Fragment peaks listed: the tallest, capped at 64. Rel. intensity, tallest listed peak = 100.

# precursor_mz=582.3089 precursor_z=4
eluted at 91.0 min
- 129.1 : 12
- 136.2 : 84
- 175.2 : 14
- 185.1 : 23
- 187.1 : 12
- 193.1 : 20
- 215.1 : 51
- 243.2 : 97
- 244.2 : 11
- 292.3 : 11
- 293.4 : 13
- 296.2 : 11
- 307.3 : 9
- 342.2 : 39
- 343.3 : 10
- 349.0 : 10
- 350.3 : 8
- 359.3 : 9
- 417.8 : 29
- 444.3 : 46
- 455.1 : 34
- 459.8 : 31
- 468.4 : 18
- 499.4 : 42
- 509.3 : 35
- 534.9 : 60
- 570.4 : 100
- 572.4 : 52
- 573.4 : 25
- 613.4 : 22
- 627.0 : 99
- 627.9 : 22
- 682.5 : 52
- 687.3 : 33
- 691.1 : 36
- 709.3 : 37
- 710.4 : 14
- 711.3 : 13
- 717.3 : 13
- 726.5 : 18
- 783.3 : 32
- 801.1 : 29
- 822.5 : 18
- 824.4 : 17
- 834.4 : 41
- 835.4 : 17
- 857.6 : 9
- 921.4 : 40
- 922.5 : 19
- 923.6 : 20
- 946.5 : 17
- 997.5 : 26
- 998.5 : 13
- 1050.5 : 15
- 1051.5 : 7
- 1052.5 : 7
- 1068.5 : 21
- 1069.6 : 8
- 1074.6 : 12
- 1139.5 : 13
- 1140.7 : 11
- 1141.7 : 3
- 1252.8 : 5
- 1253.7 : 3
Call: ADQK[Carbamidomethyl]LLGYQLAAYFDKPTAR
Certainty: 0.65
Could also be: AD[Carbamidomethyl]QKLLGYQLAAYFDKPTAR - 0.10
The doubt is over which residue is modified.
Observed mass: 2325.206 Da
Explained peaks (first sequence):
m/z 136.2: immonium Y
m/z 175.2: y(1)
m/z 187.1: b(2)
m/z 307.3: b(5)^2
m/z 417.8: y(7)^2
m/z 444.3: y(4)
m/z 499.4: y(8)^2
m/z 570.4: y(10)^2
m/z 572.4: y(5)
m/z 573.4: y(5) iso1
m/z 613.4: b(5)
m/z 627.0: y(11)^2
m/z 687.3: y(6)
m/z 691.1: y(12)^2
m/z 726.5: b(6)
m/z 783.3: b(7)
m/z 801.1: y(14)^2
m/z 834.4: y(7)
m/z 835.4: y(7) iso1
m/z 857.6: y(15)^2
m/z 946.5: b(8)
m/z 997.5: y(8)
m/z 998.5: y(8) iso1
m/z 1050.5: y(9)-H2O
m/z 1068.5: y(9)
m/z 1069.6: y(9) iso1
m/z 1074.6: b(9)
m/z 1139.5: y(10)
m/z 1140.7: y(10) iso1
m/z 1252.8: y(11)
m/z 1253.7: y(11) iso1

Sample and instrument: The analysed material came from Danio rerio. The proteins were cleaved with trypsin. Spectra from LTQ Orbitrap, fragmentation method HCD. Low-resolution MS/MS; allow 0.5 m/z on fragment masses.